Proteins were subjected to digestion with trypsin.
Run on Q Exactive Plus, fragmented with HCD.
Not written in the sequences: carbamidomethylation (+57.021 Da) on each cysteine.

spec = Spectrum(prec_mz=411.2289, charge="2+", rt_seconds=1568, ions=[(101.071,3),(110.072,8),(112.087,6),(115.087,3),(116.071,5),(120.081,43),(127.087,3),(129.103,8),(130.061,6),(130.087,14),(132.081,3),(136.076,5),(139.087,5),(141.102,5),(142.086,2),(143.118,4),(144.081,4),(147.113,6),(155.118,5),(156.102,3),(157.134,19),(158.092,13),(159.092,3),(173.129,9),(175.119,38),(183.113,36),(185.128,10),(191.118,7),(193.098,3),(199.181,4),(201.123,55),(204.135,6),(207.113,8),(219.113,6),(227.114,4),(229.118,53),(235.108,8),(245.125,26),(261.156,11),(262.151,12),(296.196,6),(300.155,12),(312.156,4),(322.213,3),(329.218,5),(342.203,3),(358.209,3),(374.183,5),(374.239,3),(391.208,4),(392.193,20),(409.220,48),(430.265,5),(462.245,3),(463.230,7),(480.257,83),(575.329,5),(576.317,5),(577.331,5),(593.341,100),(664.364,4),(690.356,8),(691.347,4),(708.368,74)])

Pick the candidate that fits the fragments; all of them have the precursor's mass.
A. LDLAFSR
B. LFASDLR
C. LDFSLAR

A = LDLAFSR.

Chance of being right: 0.99
Fragment matches: imm(R-NH3) at 112.09 | imm(F) at 120.08 | internal-LA-CO at 157.13 | y1-NH3 at 158.09 | y1 at 175.12 | internal-LA at 185.13 | internal-AF-CO at 191.12 | a2 at 201.12 | internal-FS-CO at 207.11 | internal-AF at 219.11 | b2 at 229.12 | internal-FS at 235.11 | y2-NH3 at 245.13 | y2 at 262.15 | internal-DLA at 300.16 | b3 at 342.20 | y3-H2O at 391.21 | y3-NH3 at 392.19 | y3 at 409.22 | y4-H2O at 462.25 | y4-NH3 at 463.23 | y4 at 480.26 | y5-H2O at 575.33 | y5-NH3 at 576.32 | y5 at 593.34 | y6-H2O at 690.36 | y6-NH3 at 691.35 | y6 at 708.37